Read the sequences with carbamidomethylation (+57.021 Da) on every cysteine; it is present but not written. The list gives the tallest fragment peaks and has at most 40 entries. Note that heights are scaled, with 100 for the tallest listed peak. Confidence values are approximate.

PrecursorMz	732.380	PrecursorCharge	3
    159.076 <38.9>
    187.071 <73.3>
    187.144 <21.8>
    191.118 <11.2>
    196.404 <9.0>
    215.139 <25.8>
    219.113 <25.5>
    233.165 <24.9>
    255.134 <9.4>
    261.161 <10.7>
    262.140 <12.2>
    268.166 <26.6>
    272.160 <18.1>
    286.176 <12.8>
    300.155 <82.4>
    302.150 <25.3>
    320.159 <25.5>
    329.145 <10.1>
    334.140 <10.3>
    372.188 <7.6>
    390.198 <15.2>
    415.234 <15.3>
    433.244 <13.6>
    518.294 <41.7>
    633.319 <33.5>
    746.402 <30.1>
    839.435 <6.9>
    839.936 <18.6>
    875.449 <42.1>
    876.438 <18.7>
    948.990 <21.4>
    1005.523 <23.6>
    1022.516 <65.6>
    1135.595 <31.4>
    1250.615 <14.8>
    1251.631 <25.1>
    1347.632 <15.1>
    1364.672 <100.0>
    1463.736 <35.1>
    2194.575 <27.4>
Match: DAIFATLVNDLFELN(+0.98)KQDK (0.99)
Modifications: deamidation on N15
Molecular formula: C99H155N23O33
Theoretical neutral mass: 2194.1158 Da
Bond coverage: 14 of 18
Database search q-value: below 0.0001
Protein match: guanosine-diphosphatase (SMACR_02571, A0A8S8ZS18)
Position in protein: 333-351
Taxon: Sordaria macrospora
Measured neutral mass: 2194.118 Da
Identified fragments:
159.08	a2
187.07	b2
187.14	int(TL-28)
191.12	int(FA-28)
215.14	int(TL)
219.11	int(FA)
233.17	int(IF-28)
261.16	int(IF)
262.14	y2
268.17	int(ATL-18)
272.16	a3
286.18	int(ATL)
300.16	b3
302.15	int(FAT-18)
320.16	int(FAT)
329.15	int(VND)
372.19	y3-18
390.20	y3
433.24	int(IFAT)
518.29	y4
633.32	y5
746.40	y6
839.44	y14^2
875.45	y7
1022.52	y8
1135.60	y9
1250.62	y10
1347.63	y11-17
1364.67	y11
1463.74	y12

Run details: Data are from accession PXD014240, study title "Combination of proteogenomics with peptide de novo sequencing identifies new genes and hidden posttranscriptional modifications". The sample material stems from Sordaria macrospora. Sample conditions: strain: R19027 (wild type); genotype: wild type; genome: PRJNA391581; material: mycelium; time: 7 days; medium: BMM liquid medium; method: trypsin digestion, pH 8. Digested with trypsin.